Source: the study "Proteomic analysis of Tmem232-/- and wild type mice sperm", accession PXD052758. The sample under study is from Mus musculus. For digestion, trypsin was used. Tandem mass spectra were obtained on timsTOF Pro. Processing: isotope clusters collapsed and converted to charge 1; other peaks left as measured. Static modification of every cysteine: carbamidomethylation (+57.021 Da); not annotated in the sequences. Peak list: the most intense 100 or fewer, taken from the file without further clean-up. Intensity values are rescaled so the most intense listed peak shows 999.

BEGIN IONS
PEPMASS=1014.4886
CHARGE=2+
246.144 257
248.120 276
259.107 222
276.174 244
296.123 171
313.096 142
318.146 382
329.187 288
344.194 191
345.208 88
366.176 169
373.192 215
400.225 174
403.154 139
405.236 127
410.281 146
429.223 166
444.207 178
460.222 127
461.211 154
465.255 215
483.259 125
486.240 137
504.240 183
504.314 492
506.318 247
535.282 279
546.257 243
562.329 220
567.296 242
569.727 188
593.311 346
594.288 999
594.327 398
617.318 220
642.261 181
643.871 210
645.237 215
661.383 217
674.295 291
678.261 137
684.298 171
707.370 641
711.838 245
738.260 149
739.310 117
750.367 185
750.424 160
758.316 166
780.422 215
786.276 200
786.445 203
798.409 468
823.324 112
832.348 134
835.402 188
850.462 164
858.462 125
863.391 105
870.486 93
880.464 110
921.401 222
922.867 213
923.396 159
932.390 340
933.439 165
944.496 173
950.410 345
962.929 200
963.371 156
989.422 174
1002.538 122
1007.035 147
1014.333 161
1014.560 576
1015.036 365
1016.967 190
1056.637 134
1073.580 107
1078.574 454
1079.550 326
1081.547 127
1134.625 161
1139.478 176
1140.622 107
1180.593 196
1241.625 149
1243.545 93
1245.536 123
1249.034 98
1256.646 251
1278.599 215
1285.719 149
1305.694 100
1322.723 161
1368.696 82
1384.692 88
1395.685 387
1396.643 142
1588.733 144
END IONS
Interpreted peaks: 1078.574 y10, 1395.685 y13, 950.410 b8, 932.390 b8-H2O, 259.107 b2-H2O, 504.240 b4, 850.462 y8, 486.240 b4-H2O, 832.348 b7-NH3
Suggested sequence: EFLNESETPMASVGEFLK
Certainty: 90%
Calculated mass: 2026.9558 Da | Precursor error: +3.4 ppm | Intensity explained: 11% | Protein match: Peroxisomal N(1)-acetyl-spermine/spermidine oxidase (Paox, Q8C0L6)